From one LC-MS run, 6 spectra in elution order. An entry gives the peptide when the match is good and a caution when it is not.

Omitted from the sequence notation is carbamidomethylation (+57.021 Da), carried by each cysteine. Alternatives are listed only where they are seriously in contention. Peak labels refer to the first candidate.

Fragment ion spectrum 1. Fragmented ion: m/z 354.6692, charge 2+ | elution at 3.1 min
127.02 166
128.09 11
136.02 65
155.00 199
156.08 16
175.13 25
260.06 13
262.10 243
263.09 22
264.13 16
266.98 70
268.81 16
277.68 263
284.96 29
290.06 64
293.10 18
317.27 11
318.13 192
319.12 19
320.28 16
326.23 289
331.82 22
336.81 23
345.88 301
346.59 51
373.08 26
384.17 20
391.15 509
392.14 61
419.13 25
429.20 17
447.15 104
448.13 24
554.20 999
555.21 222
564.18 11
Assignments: none made
Candidates: unidentified

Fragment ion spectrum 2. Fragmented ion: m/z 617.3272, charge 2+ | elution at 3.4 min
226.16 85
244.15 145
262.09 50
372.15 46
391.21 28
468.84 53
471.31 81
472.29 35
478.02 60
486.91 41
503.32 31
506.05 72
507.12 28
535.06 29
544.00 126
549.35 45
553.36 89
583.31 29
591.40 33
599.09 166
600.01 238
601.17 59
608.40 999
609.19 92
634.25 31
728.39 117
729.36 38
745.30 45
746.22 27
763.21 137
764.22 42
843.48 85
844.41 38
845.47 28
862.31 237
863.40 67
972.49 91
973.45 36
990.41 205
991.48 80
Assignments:
- y2 +PK, 244.15
- y3 +K, 372.15
- y4 +V, 471.31
- y6 +KE, 728.39
- y7 +D, 843.48
- y8 +E, 972.49
- y9++ +N, 544.00
- b2 +FN, 262.09
- b3 +E, 391.21
- b4 +D, 506.05
- b5 +K, 634.25
- b6 +E, 763.21
- b7 +V, 862.31
- b8 +K, 990.41
- y2-H2O, 226.16
- y5-NH3, 583.31
- b6-H2O, 745.30
- a4, 478.02
- prec-H2O++, 608.40
- y4 isotope, 472.29
- b4 isotope, 507.12
- y6 isotope, 729.36
- b6 isotope, 764.22
- b7 isotope, 863.40
- b8 isotope, 991.48
Candidates:
1. FNEDKEVKPK (99%)

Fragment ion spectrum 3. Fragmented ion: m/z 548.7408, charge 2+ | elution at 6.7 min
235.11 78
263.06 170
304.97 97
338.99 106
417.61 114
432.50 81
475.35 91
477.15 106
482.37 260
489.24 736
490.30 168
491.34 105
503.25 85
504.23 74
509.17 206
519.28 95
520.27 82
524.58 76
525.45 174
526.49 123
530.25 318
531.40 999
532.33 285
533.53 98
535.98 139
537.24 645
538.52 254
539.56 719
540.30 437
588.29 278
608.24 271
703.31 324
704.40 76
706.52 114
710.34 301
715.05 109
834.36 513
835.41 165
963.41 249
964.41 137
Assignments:
- y5, 489.24
- y6 +V, 588.29
- y7 +D, 703.31
- y8 +M, 834.36
- y8++, 417.61
- y9++ +D, 475.35
- b2 +FD, 263.06
- b4 +MD, 509.17
- b5 +V, 608.24
- a2, 235.11
- prec-H2O++, 539.56
- y5 isotope, 490.30
- y7 isotope, 704.40
- y8 isotope, 835.41
Candidates:
1. FDMDVGNNGK (99%)

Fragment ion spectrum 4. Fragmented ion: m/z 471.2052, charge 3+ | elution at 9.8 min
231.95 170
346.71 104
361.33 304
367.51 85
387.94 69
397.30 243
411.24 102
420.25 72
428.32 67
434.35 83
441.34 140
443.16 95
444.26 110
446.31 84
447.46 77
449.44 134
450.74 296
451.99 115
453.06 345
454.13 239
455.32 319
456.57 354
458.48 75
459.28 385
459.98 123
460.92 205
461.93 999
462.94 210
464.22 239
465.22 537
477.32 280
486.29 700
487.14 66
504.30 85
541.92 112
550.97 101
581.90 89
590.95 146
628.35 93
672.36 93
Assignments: none made
Candidates: no reliable match

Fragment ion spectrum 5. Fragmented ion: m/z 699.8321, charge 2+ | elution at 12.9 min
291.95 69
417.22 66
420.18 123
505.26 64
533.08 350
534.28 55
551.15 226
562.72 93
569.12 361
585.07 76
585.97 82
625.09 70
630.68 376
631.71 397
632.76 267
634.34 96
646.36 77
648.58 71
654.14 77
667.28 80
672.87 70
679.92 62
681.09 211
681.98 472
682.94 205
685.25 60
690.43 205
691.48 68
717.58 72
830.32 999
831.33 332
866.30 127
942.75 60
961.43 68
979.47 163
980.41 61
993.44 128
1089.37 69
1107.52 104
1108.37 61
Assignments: none made
Candidates: none found

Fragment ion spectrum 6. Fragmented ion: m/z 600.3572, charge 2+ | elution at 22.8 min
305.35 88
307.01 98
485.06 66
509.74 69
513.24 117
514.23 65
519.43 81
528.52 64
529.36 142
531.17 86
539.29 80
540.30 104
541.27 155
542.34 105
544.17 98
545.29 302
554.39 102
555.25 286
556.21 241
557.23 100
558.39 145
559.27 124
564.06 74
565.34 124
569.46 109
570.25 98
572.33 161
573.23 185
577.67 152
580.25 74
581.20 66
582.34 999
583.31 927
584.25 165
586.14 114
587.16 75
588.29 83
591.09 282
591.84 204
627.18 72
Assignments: none made
Candidates: no reliable match

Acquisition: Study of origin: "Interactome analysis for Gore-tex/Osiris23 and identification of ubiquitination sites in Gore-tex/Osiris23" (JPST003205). Derived from Drosophila melanogaster. The study asks how the ER protein Gore-tex/Osiris23 (Gox) drives nanopore formation in Drosophila olfactory hair cuticle through ER-phagy and endocytosis. Affinity purification mass spectrometry of tagged Gox expressed in S2 cells was used to find interacting proteins, and a PTM analysis mapped Gox ubiquitination sites. Recorded for this sample: strain: Schneider 2 (S2) cells; material: cultured cells; medium: Sf-900II serum-free medium. The protease used was trypsin. MS2 resolution: low (0.5 m/z tolerance).